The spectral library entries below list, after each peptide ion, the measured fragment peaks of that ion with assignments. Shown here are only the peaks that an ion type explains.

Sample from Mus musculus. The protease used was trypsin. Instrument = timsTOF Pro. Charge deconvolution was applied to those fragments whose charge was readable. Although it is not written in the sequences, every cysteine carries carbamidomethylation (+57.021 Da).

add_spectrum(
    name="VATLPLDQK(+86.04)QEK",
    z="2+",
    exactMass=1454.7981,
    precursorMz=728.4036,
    peaks=[(254.151, 6, "b3-H2O"), (272.159, 8, "b3"), (357.248, 9, "a4"), (367.234, 14, "b4-H2O"), (385.244, 6, "b4"), (386.207, 2, "y3-H2O"), (482.292, 1, "b5"), (618.338, 3, "y4"), (861.430, 11, "y6"), (1052.597, 1, "b9"), (1071.564, 100, "y8"), (1184.645, 8, "y9"), (1285.704, 16, "y10"), (1356.730, 4, "y11")]
)
Probability correct: 90%